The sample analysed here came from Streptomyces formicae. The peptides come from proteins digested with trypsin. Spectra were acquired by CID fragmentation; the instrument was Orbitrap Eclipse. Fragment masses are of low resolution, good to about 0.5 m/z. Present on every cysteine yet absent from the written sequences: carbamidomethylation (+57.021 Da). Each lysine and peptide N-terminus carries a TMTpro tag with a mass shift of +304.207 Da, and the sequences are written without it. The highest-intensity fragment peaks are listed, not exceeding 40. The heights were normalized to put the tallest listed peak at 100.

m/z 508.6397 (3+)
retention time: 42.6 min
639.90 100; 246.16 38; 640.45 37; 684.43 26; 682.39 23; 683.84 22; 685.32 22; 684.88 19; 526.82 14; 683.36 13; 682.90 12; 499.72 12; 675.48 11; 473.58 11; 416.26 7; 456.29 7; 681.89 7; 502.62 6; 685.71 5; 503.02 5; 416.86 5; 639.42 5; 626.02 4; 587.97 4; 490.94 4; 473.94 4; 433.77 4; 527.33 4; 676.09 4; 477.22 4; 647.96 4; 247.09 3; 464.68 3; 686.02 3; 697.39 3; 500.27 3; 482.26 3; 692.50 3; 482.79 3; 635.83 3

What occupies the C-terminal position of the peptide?
R (arginine).

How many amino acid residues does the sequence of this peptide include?
8 residues.

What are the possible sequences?
KESVPEAR, 0.85

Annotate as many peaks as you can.
246.16 (y2), 526.82 (b4^2), 639.90 (b6^2), 675.48 (b7^2)

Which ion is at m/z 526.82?
You are looking at b4^2 at m/z 526.82, which corresponds to the first 4 residues (KESV), charge 2+.

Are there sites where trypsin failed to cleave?
1 (after K1).

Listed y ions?
y2.

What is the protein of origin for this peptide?
VWFA domain-containing protein (KY5_4166c, A0A291QCI0), residues 16 to 23.